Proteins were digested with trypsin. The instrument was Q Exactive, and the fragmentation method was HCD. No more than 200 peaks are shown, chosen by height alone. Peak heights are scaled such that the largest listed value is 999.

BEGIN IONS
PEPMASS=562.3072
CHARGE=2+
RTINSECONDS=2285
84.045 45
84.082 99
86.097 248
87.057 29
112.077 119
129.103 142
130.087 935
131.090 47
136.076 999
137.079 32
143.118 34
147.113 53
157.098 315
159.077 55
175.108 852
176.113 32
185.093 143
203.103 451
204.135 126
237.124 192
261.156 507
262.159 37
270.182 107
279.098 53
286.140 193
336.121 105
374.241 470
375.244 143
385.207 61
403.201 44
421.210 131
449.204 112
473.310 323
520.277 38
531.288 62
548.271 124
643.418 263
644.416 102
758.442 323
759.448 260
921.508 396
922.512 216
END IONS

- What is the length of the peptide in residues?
  It contains 11 residues.

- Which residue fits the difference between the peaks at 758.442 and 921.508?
  They sit 163.066 apart, and that matches tyrosine (Y) (residue mass 163.063).

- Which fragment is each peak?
  84.08: imm. K-NH3, 86.10: imm. L/I, 129.10: y1-H2O+, 130.09: y1-NH3+, 131.09: y1-NH3+ isotope, 136.08: imm. Y, 137.08: imm. Y isotope, 147.11: y1+, 175.11: a2+, 176.11: a2+ isotope, 185.09: b2-H2O+, 203.10: b2+, 204.14: y2+, 261.16: y3+, 262.16: y3+ isotope, 270.18: internal GIV, 279.10: internal YD, 286.14: internal DGI, 336.12: internal YDG, 374.24: y4+, 375.24: y4+ isotope, 385.21: internal DGIV, 449.20: internal YDGI, 473.31: y5+, 643.42: y7+, 644.42: y7+ isotope, 758.44: y8+, 759.45: y8+ isotope, 921.51: y9+, 922.51: y9+ isotope

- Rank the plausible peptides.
  1. TTYDGIVIGGK, probability 0.99